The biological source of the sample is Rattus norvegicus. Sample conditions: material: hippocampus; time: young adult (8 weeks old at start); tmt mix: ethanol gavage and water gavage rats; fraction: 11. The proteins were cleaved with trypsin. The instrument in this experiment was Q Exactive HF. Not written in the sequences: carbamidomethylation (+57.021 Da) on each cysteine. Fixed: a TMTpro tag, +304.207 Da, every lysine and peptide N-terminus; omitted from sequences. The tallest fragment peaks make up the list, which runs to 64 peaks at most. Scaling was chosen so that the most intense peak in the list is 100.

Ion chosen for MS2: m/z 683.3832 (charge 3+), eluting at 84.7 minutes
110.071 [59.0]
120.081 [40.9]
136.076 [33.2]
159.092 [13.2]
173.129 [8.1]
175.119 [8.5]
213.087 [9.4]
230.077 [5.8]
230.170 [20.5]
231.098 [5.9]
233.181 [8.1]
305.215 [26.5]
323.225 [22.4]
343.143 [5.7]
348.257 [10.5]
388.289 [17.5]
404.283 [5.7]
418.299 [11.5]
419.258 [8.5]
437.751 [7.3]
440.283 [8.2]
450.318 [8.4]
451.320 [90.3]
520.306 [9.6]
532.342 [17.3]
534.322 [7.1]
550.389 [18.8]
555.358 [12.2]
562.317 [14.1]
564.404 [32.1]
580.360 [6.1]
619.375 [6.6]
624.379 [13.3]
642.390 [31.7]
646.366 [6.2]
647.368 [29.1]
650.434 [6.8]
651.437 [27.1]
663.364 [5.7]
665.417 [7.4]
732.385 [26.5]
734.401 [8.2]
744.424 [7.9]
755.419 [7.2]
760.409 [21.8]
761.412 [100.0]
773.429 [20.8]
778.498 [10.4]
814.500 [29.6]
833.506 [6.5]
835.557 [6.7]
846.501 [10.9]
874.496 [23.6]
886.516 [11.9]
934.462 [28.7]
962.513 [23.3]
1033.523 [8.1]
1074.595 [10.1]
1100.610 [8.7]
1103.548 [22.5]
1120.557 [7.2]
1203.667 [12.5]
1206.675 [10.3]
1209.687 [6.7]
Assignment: GGLDNICSIYSLK
Confidence: 99%
Other contenders: none in contention
Modified residues: only the fixed ones
Error: +0.4 ppm
Matched intensity: 41%
Backbone bonds with an ion: 9 of 12
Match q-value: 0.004
Neutral mass: 2047.128 Da
Order taken from the database: G1-G2, C7-I9
Marked peaks:
- 451.320: y1 +K
- 564.404: y2 +L
- 651.437: y3 +S
- 814.500: y4 +Y
- 419.258: b2 +GG
- 532.342: b3 +L
- 647.368: b4 +D
- 761.412: b5 +N
- 874.496: b6 +I
- 1103.548: b8-H2O
- 619.375: a4
- 846.501: a6
- 136.076: imm(Y)
- 305.215: intact tag